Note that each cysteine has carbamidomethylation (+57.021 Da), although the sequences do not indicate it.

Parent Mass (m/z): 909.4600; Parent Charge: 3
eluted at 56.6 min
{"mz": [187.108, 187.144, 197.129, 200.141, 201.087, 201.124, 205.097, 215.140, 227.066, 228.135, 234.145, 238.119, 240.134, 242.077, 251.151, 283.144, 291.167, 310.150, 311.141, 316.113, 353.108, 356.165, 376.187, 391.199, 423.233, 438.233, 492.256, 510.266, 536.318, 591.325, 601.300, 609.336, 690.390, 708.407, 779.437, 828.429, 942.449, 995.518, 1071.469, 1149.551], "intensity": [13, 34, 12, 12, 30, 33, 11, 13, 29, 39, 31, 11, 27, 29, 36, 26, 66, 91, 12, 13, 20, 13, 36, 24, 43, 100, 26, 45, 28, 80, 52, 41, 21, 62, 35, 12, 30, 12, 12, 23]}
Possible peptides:
* TAHLSVVAEDGSAVSATSTINLYFGSK picked at isotope +1 [0.90]
Molecular formula: C119H189N31O42; Matched intensity: 81%
Annotation: 234.145 [y2]; 291.167 [y3]; 438.233 [y4]; 601.300 [y5]; 828.429 [y7]; 310.150 [b3]; 423.233 [b4]; 510.266 [b5]; 609.336 [b6]; 708.407 [b7]; 779.437 [b8]; 492.256 [b5-H2O]; 591.325 [b6-H2O]; 690.390 [b7-H2O]; 1149.551 [b12-H2O]; 187.108 [int. SV]; 187.144 [int. TI-CO]; 197.129 [int. TI-H2O]; 200.141 [int. IN-CO]; 201.087 [int. AE]; 201.124 [int. LS]; 205.097 [int. FG]; 215.140 [int. TI]; 228.135 [int. IN]; 251.151 [int. HL]; 283.144 [int. YF-CO]; 311.141 [int. YF]; 316.113 [int. AED]; 391.199 [int. NLY]

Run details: Source species: Homo sapiens. Conditions of this sample: material: urinary exosomes. Fragmentation was carried out by HCD.